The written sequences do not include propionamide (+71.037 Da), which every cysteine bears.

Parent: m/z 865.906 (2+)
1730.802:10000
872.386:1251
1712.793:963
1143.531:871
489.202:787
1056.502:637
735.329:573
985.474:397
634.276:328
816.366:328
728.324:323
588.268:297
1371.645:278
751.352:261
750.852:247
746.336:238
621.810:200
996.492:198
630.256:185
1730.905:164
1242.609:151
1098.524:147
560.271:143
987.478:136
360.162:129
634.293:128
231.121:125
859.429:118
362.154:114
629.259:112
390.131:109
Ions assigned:
634.28 → y5
735.33 → y6
872.39 → y7
985.47 → y8
1056.50 → y9
1143.53 → y10
1242.61 → y11
621.81 → y11^2
1371.65 → y12
750.85 → y13^2
816.37 → y14^2
360.16 → b3
489.20 → b4
588.27 → b5
746.34 → b7
859.43 → b8
996.49 → b9
728.32 → b7-H2O
560.27 → a5
1730.80 → prec
390.13 → int(MEE)
751.35 → y13^2 M+1
Best candidate: VMEEVSAIHTSQEDR (99%)
Modifications: none; Chemical formula: C70H115N21O28S; Monoisotopic mass: 1729.7941 Da; Explained intensity: 90%; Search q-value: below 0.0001; Source protein: Adenomatous polyposis coli protein (APC, P25054); Residues: 890-904; Observed mass: 1729.797 Da

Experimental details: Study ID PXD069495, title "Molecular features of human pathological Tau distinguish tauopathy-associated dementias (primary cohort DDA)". Sample origin: Homo sapiens. Proteolysis: trypsin. Mass spectrometer used: timsTOF Pro.